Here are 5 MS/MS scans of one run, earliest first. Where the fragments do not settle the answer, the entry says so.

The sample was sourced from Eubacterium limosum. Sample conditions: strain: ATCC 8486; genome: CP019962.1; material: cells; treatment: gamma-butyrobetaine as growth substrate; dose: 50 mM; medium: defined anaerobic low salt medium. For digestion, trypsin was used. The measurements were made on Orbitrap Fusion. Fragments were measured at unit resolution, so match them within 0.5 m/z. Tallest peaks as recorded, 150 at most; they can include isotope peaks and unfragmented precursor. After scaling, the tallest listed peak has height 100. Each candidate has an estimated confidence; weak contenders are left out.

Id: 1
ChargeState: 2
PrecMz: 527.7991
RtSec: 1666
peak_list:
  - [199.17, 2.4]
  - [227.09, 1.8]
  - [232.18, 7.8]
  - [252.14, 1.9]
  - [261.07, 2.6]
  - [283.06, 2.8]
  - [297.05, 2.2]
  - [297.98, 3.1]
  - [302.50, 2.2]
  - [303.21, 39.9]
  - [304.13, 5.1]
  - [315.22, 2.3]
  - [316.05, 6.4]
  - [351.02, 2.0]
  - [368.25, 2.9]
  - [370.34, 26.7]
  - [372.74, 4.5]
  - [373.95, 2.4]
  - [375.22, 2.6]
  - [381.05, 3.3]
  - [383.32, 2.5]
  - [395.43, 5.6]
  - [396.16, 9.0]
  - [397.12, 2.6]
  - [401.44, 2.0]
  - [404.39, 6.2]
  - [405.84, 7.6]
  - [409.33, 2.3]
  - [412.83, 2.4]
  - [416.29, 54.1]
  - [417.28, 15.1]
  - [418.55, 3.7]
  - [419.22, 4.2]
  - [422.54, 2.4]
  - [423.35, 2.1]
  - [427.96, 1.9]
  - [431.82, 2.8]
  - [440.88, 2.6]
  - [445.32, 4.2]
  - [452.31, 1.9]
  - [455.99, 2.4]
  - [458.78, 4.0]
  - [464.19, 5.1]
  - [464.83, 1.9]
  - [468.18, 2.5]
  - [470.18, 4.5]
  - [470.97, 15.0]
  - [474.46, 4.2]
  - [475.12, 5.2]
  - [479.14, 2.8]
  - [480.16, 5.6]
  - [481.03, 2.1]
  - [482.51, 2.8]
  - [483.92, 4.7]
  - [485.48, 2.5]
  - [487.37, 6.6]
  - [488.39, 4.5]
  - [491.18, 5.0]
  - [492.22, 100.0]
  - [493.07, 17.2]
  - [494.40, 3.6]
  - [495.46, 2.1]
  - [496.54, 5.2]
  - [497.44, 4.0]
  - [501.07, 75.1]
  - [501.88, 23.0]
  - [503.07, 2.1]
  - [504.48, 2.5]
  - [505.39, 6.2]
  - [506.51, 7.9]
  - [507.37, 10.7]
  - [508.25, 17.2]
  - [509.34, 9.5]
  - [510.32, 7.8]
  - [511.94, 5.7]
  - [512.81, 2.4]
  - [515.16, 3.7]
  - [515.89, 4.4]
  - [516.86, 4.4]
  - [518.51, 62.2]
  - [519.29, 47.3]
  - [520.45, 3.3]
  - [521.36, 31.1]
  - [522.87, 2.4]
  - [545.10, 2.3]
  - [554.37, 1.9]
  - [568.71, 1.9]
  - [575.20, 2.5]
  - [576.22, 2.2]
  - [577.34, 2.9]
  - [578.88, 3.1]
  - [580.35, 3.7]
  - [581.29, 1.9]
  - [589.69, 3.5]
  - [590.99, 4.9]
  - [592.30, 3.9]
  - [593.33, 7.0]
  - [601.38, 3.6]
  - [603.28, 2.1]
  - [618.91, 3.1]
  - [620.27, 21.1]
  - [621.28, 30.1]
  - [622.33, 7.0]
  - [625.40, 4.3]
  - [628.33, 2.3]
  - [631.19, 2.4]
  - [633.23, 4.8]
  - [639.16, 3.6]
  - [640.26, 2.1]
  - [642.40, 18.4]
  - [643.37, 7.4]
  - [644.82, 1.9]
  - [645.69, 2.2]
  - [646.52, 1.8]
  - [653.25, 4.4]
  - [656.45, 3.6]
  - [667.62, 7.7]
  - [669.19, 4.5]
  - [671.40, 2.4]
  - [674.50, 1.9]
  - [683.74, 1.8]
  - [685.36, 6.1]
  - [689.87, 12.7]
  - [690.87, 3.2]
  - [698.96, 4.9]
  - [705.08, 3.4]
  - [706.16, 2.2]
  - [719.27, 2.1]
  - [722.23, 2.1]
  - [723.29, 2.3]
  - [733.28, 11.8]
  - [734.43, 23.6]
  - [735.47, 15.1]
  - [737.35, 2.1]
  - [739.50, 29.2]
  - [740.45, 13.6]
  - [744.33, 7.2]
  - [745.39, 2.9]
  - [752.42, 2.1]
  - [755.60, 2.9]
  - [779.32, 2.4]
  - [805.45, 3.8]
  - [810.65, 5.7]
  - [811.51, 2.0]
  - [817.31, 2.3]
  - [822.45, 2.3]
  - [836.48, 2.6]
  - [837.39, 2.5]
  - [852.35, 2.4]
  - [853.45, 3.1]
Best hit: none found

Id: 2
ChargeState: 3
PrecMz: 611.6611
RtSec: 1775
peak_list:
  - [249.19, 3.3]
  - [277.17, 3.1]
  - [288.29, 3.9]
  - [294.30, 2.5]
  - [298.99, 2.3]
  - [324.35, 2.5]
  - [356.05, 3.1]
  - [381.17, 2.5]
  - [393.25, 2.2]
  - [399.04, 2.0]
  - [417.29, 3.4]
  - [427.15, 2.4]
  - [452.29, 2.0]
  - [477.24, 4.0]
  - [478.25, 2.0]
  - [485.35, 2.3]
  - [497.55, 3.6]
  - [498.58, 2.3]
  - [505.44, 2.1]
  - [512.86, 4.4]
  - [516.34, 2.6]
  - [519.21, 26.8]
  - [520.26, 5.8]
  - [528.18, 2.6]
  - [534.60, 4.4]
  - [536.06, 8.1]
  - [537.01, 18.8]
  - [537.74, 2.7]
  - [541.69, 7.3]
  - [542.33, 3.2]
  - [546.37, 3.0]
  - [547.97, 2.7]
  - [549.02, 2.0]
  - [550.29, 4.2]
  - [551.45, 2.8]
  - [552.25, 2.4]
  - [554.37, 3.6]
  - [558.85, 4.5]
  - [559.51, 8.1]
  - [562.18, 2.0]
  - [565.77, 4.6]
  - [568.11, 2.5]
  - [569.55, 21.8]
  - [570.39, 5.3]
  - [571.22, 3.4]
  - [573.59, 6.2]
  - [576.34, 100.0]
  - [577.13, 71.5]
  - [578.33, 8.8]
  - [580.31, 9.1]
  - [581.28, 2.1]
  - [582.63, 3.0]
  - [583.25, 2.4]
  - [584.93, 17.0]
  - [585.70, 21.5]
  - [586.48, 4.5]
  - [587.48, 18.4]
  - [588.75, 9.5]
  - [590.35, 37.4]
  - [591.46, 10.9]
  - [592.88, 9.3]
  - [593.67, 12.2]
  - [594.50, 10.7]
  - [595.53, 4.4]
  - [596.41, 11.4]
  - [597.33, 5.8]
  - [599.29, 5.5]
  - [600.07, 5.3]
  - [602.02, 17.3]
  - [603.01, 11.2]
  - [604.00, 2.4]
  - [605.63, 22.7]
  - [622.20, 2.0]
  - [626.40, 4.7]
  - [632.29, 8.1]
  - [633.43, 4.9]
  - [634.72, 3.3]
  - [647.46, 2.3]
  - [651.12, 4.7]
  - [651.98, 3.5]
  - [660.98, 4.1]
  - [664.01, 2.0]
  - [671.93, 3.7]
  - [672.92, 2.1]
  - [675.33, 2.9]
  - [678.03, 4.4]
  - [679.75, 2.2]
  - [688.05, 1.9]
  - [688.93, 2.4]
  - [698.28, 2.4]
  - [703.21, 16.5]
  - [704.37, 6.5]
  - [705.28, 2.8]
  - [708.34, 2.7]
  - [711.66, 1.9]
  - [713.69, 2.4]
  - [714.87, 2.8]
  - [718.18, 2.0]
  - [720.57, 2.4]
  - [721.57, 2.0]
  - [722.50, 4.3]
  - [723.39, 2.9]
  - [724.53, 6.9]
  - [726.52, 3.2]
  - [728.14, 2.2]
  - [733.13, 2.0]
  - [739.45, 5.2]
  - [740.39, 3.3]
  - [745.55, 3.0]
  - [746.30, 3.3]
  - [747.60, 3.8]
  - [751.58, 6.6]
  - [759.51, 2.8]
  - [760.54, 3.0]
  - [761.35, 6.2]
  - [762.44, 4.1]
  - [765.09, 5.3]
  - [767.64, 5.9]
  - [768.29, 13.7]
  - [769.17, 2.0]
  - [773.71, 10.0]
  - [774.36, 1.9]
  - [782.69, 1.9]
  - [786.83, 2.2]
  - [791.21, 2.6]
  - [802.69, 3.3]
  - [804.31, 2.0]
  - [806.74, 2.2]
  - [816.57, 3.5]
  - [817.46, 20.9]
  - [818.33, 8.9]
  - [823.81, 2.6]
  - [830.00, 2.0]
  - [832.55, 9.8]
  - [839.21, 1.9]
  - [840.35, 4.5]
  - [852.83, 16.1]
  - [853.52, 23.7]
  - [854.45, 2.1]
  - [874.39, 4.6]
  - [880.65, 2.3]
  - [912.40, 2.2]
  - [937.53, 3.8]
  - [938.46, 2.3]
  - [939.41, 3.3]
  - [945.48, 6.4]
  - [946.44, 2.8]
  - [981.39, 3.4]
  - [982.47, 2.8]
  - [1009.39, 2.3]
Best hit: EVTPAILYEALENGVSK
Probability correct: 0.35
Not ruled out: none
Peak labels: y8 (817.46), y16^2+ (852.83), b4 (427.15), parent-18^3+ (605.63), y8 isotope (818.33)

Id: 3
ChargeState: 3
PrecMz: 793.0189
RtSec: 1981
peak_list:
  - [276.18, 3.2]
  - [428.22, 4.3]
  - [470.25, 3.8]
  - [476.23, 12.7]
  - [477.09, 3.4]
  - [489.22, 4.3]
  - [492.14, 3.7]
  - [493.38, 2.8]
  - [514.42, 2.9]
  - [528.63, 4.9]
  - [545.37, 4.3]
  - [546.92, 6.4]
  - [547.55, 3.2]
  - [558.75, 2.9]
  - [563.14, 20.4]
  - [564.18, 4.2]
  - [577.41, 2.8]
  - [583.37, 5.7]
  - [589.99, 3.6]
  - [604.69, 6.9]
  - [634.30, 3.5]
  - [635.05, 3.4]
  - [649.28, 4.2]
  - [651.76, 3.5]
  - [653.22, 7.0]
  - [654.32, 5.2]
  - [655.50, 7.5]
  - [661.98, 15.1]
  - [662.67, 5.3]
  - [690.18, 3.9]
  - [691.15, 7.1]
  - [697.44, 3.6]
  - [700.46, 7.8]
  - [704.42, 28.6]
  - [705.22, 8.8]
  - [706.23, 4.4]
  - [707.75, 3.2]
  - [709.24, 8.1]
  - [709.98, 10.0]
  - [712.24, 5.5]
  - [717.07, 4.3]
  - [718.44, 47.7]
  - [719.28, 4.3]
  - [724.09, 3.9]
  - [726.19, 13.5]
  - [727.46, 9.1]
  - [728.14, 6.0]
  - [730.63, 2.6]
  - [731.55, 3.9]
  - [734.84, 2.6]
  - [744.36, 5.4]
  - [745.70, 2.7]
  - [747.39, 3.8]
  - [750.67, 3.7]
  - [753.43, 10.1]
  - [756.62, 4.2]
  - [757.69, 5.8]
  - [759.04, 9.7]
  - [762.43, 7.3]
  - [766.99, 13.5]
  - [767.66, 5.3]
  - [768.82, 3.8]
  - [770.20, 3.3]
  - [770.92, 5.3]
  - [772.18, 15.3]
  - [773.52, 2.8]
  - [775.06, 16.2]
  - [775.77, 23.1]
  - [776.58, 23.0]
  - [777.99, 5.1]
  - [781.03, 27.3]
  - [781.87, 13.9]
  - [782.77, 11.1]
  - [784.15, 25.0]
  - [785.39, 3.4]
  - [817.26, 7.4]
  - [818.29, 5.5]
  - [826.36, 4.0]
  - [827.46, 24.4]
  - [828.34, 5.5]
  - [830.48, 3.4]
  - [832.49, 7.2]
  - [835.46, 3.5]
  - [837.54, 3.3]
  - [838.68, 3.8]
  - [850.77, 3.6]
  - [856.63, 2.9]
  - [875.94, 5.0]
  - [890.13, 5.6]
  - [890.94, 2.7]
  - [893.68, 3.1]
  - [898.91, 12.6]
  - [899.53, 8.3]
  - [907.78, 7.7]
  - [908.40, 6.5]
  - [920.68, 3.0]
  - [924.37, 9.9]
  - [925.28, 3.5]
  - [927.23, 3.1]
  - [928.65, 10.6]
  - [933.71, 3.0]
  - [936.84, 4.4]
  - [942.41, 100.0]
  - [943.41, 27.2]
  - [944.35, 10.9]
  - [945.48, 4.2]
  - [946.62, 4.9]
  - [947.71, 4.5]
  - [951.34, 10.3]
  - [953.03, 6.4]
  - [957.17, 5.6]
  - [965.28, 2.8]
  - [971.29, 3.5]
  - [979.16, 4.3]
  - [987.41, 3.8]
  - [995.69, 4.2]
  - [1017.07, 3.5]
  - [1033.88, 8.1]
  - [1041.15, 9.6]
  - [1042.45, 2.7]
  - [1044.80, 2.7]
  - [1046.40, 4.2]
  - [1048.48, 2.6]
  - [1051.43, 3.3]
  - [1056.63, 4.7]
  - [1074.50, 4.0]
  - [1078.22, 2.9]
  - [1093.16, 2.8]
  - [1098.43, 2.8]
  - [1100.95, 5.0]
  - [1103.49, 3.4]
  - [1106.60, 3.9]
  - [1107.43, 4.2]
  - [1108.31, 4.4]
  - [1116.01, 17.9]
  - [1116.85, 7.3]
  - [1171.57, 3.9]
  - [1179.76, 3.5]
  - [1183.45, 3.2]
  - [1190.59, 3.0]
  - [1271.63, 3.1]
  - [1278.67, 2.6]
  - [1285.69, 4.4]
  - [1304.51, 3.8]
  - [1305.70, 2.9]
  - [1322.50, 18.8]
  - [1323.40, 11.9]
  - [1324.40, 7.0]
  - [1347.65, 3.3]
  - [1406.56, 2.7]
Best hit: unknown

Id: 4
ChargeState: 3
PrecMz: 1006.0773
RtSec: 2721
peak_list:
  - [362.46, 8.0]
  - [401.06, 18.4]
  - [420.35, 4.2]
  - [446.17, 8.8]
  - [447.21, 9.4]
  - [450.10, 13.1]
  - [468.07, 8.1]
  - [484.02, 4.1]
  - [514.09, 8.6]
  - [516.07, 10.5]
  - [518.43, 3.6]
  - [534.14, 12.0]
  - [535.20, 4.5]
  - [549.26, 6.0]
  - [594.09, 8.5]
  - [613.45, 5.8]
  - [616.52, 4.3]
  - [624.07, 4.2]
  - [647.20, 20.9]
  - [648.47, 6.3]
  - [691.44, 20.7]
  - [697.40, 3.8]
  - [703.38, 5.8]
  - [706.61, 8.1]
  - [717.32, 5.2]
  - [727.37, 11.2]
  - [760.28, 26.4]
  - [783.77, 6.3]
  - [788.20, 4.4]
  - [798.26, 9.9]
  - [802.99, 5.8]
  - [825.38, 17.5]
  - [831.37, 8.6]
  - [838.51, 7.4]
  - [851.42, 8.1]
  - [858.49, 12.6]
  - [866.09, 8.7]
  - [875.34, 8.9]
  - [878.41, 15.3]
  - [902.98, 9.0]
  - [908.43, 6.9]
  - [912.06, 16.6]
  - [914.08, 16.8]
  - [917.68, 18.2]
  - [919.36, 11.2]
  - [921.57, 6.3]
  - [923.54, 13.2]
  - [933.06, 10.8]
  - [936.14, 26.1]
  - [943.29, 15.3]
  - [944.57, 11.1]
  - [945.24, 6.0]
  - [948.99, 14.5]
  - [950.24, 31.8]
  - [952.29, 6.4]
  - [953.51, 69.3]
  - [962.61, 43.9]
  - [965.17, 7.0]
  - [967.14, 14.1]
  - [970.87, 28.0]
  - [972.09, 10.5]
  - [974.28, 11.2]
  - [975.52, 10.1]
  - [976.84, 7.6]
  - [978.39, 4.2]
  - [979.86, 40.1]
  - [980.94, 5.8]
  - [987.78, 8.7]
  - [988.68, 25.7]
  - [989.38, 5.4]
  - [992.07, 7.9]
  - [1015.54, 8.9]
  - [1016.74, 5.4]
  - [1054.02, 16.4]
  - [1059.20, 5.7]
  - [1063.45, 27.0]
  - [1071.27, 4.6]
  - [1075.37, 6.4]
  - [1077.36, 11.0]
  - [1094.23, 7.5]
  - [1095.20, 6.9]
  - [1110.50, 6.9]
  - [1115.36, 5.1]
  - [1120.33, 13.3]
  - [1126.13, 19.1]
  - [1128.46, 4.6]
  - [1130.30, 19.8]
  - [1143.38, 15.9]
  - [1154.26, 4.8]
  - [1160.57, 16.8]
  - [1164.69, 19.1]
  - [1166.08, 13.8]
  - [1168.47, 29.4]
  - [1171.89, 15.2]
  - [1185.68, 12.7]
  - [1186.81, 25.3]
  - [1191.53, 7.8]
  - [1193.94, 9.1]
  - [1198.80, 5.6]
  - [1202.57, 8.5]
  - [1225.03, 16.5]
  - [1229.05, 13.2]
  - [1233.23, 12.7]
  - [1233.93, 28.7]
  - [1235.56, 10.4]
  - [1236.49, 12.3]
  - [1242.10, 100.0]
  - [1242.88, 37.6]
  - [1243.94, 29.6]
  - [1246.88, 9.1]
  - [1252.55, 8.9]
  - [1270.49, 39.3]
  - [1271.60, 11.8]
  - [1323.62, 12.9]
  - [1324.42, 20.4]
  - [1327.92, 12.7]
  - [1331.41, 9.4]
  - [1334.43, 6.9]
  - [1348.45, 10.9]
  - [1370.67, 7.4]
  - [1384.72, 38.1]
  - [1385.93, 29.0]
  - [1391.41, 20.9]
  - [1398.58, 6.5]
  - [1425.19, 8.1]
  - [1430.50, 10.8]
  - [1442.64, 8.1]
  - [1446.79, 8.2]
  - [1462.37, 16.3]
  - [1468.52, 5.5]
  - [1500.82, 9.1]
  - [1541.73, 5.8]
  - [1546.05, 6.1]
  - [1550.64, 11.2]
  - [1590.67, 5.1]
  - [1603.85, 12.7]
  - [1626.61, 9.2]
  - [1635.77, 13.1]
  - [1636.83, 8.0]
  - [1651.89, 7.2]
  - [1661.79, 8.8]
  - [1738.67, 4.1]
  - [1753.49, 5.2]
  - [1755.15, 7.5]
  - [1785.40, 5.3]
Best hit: AFDMFDMDFLDNSSSEASDMIIGDLDD
Probability correct: 0.90
Not ruled out: none
Protein match: DNA-directed RNA polymerase subunit beta' (rpoC, A0ABT5US91)
Peak labels: y5 (534.14), y6 (647.20), y7 (760.28), y11 (1164.69), b6 (727.37), b7 (858.49), b11 (1348.45), b17^2+ (962.61), b19^2+ (1063.45), b21^2+ (1185.68), b22^2+ (1242.10), b23^2+ (1270.49), b25^2+ (1384.72), b4-18 (447.21), b17-18^2+ (953.51), y5 isotope (535.20)

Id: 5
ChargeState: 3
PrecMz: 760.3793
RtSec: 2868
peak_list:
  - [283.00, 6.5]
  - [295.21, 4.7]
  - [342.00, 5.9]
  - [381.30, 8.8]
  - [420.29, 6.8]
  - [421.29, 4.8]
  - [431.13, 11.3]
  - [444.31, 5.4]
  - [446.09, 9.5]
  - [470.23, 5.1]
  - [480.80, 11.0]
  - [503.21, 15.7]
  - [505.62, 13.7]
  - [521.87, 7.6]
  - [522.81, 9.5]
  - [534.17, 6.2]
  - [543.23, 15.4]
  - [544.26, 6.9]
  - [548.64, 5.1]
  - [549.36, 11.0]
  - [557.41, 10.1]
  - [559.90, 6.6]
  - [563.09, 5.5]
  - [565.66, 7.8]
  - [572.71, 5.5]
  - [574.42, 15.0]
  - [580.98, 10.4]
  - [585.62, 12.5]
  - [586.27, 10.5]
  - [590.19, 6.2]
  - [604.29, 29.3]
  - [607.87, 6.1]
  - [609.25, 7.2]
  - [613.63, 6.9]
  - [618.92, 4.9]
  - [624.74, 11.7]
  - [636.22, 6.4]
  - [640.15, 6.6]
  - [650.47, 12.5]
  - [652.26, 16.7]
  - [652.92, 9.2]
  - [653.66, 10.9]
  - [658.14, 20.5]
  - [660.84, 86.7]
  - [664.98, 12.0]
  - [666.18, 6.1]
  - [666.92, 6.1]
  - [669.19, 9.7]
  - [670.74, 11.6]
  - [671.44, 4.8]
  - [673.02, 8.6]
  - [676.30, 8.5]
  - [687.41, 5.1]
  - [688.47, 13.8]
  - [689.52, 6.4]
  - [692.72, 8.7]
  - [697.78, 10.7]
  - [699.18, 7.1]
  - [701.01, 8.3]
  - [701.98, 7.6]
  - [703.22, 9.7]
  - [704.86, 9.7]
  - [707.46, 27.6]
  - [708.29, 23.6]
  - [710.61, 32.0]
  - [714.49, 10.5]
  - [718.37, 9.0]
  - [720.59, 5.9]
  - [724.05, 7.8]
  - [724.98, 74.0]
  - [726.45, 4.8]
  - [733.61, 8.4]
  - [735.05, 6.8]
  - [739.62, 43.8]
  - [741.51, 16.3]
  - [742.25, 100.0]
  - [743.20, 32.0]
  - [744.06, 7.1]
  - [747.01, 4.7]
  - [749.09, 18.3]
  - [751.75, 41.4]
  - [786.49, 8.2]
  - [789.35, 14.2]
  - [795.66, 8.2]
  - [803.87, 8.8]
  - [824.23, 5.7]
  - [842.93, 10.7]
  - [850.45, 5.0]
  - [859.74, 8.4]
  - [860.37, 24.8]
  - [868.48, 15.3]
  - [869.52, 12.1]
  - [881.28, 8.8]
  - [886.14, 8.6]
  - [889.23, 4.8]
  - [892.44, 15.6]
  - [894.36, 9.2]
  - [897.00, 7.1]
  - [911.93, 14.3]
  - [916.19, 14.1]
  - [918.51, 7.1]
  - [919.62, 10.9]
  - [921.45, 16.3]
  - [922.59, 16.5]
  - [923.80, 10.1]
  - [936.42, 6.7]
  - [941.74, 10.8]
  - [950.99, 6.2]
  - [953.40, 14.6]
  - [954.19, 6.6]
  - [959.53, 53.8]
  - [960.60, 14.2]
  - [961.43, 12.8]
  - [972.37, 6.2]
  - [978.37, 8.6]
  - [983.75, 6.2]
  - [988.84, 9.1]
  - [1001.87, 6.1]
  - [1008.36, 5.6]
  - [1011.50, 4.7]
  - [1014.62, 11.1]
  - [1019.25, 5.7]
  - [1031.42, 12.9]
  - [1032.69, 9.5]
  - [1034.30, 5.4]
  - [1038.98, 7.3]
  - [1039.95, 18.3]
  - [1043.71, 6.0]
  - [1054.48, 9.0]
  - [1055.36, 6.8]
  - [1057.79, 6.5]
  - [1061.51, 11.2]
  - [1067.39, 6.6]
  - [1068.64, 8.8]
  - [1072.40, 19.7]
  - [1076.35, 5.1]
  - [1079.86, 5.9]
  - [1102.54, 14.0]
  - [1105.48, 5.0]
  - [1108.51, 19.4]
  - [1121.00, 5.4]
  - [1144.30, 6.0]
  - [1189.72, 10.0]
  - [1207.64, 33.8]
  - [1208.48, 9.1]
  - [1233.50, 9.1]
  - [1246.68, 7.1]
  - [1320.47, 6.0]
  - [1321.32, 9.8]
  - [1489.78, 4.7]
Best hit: no peptide assigned